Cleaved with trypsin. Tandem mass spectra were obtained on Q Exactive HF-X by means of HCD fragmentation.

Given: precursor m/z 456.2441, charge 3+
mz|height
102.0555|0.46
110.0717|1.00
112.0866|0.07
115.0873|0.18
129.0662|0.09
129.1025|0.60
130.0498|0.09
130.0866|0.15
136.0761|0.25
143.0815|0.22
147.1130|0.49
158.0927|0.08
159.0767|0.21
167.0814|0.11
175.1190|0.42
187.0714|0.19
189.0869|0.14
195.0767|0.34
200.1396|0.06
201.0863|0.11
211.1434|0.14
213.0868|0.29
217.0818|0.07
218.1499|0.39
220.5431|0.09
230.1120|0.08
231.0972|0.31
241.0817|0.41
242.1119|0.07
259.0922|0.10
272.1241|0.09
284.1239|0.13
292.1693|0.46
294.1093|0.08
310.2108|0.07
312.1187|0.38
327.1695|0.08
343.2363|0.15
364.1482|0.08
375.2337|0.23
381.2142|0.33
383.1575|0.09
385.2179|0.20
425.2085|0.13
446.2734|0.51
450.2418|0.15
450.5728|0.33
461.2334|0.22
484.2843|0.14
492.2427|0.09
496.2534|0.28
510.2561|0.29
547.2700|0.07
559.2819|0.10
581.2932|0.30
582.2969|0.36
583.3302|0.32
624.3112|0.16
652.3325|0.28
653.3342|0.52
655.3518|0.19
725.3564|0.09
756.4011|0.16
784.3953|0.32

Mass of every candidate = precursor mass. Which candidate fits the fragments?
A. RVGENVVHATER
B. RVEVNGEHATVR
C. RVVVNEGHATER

B = RVEVNGEHATVR. The number of matched b and y ions is 2 for A, 11 for B and 1 for C.

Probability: 99%
Peak annotations: [(175.12, "y(1) +R"), (375.23, "y(3) +TV"), (446.27, "y(4) +A"), (583.33, "y(5) +H"), (292.17, "y(5)(2+)"), (385.22, "b(3) +RVE"), (484.28, "b(4) +V"), (655.35, "b(6) +NG"), (784.40, "b(7) +E"), (461.23, "b(8)(2+) +H"), (547.27, "b(10)(2+) +AT"), (158.09, "y(1)-17"), (581.29, "b(5)-17"), (756.40, "a(7)"), (450.24, "precursor-18(3+)"), (450.57, "precursor-17(3+)"), (102.06, "immonium E"), (110.07, "immonium H"), (112.09, "immonium R-17")]